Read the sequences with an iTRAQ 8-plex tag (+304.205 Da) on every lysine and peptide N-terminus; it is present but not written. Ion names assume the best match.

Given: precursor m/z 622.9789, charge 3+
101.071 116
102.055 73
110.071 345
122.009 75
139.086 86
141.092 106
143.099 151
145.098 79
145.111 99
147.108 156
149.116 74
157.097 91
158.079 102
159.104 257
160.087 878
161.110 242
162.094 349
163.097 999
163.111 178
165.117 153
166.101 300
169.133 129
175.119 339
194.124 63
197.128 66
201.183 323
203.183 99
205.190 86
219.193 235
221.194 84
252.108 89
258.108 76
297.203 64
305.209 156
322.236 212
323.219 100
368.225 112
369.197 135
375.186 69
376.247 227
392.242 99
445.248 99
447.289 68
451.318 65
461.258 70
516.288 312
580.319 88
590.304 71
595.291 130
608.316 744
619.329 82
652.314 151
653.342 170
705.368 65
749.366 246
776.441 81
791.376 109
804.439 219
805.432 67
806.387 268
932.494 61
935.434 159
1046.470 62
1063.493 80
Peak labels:
  175.12 y1 +R
  369.20 y3 +GH
  595.29 y5 +PE
  652.31 y6 +G
  749.37 y7 +P
  375.19 y7^2+
  806.39 y8 +G
  935.43 y9 +E
  1063.49 y10 +Q
  392.24 b1 +S
  608.32 b3 +SE
  705.37 b4 +P
  804.44 b5 +V
  932.49 b6 +Q
  1046.47 y10-NH3
  590.30 b3-H2O
  580.32 a3
  776.44 a5
  101.07 immonium Q
  102.06 immonium E
  110.07 immonium H
  305.21 intact tag
Sequences that fit:
#1 SSEPVQEGPGPEGHR, 99%
Modifications: only the fixed ones; Elemental formula: C71[13C]7H123N24[15N]O28; Precursor error: -1.4 ppm; Cleavages seen: 11 of 14; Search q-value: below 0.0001; Source protein: Coronin (A0A3Q1FAQ0); Protein positions: 379-393; Taxon: Acanthochromis polyacanthus; Precursor neutral mass: 1865.915 Da; Residues whose order the peaks leave open: S2-E3, P11-E12, G13-H14

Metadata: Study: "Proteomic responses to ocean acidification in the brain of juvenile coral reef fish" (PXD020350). The sample analysed here came from Acanthochromis polyacanthus. Sample conditions: material: whole brain; time: juvenile, 5 weeks old; extract: protein, tryptic peptides, SCX fractionated; mixed channels: control and elevated CO2 (short-term, long-term, inter-generational) for sensitive and tolerant parental phenotypes. Digestion protease: trypsin. Instrument used: Q Exactive HF.